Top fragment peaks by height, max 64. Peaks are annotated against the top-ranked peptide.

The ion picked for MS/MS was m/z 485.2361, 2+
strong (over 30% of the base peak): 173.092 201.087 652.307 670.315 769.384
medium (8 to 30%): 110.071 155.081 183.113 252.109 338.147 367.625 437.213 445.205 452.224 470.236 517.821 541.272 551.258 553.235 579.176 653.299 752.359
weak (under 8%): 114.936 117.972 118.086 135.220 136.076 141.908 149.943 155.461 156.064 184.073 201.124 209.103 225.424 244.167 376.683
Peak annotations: [(118.086, "y1 +V"), (470.236, "y4 +HNT"), (541.272, "y5 +A"), (670.315, "y6 +E"), (769.384, "y7 +V"), (201.087, "b2 +AE"), (201.124, "y2-H2O"), (452.224, "y4-H2O"), (652.307, "y6-H2O"), (752.359, "y7-NH3"), (376.683, "y7-NH3++"), (173.092, "a2"), (209.103, "AH internal"), (252.109, "HN internal"), (338.147, "EAH internal"), (437.213, "VEAH internal"), (110.071, "immonium H")]
Proposed sequence: AEVEAHNTV [secure]
PTMs: none
Molecular formula: C40H64N12O16
Calculated mass: 968.4563 Da
Backbone bonds with an ion: 5 of 8
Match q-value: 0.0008
Stretches of unproven order: A1-E2, H6-T8

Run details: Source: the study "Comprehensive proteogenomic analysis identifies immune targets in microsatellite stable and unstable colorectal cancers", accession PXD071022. The sample under study is from Homo sapiens. Sample conditions: material: primary tumor tissue (sigmoid colon); clinical group: colon adenocarcinoma; extract: HLA class I peptides (W6/32 immunoprecipitation). The peptides were not produced by a protease digestion step. Mass spectrometer: Orbitrap Ascend.